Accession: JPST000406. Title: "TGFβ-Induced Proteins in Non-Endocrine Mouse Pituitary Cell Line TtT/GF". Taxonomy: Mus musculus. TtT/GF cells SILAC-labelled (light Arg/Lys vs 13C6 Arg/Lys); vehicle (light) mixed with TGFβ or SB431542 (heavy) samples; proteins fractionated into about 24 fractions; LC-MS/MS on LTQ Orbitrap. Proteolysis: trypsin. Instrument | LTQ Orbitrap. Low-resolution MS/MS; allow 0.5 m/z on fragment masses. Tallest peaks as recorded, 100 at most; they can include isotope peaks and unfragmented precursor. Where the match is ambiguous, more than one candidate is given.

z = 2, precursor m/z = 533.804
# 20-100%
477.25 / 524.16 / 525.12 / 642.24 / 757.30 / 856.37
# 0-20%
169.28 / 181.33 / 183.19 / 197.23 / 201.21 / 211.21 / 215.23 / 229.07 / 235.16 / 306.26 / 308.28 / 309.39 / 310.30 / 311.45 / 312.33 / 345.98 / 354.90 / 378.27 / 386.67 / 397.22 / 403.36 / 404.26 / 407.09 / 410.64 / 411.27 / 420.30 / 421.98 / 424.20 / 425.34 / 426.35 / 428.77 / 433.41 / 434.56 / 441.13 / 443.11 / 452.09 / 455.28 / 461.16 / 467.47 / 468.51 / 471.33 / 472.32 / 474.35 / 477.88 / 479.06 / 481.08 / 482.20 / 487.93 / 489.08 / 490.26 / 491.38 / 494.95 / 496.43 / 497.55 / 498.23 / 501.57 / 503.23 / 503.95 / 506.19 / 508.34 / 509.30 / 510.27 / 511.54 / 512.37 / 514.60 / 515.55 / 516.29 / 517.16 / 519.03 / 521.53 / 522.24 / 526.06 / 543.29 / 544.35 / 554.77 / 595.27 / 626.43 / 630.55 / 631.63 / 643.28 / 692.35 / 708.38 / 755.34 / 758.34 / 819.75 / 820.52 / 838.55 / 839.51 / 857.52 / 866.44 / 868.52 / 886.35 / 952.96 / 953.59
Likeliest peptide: LPVDVAYQR[+6.0201]
Assignment confidence: 99%
Elemental formula: C42[13C]6H77N13O14; Theoretical neutral mass: 1065.5914 Da; Explained intensity: 65%; Bond coverage: 8 of 8; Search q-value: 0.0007; Species: Mus musculus; Measured neutral mass: 1065.593 Da
Identified fragments: {"309.39": "y2", "472.32": "y3", "543.29": "y4", "642.24": "y5", "757.30": "y6", "856.37": "y7", "953.59": "y8", "477.25": "y8++", "211.21": "b2", "425.34": "b4", "524.16": "b5", "595.27": "b6", "886.35": "b8", "183.19": "a2", "496.43": "a5", "525.12": "p-H2O++", "426.35": "b4 isotope", "544.35": "y4 isotope", "643.28": "y5 isotope", "857.52": "y7 isotope"}